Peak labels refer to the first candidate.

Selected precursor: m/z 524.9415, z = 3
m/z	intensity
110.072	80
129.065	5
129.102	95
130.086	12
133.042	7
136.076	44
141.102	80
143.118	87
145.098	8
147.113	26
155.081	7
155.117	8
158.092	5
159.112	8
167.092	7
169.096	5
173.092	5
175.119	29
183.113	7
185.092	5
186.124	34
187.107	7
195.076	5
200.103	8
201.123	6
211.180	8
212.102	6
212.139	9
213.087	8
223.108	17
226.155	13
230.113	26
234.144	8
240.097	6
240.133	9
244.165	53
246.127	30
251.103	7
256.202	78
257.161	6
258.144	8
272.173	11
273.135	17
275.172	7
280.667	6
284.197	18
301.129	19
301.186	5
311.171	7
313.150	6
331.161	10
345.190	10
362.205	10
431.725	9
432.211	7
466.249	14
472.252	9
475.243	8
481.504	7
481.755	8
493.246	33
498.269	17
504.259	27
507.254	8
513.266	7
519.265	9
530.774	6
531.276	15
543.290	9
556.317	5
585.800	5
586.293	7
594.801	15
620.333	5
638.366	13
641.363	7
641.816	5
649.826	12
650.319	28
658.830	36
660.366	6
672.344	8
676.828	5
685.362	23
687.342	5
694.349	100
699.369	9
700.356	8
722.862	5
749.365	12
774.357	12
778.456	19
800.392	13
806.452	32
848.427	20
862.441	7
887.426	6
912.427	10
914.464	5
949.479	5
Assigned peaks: 158.092 (y1-NH3), 175.119 (y1), 240.133 (b2-NH3), 257.161 (b2), 280.667 (y4^2+), 313.150 (b5-NH3^2+), 345.190 (y5^2+), 466.249 (y7^2+), 507.254 (b8^2+), 519.265 (parent-NH3^3+), 530.774 (y8^2+), 585.800 (y9-H2O^2+), 586.293 (y9-NH3^2+), 594.801 (y9^2+), 649.826 (y10-H2O^2+), 650.319 (y10-NH3^2+), 658.830 (y10^2+), 672.344 (y5-NH3), 694.349 (y11^2+), 914.464 (y7-NH3)
Top candidate: K[Carbamidomethyl]AQQELEEQTRR
Estimated probability: 0.65
Other candidates: [Carbamidomethyl]-KAQQELEEQTRR, 0.20
Species: Homo sapiens

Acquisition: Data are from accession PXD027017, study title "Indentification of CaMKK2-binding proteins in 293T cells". Sample species: Homo sapiens. Recorded for this sample: strain: HEK293T; material: cells; genotype: Flag empty vector; treatment: pull-down control (Flag empty vector); extract: anti-Flag immunoprecipitate. Peptides were generated by digestion with trypsin. Fragmentation by HCD; spectra measured on Q Exactive.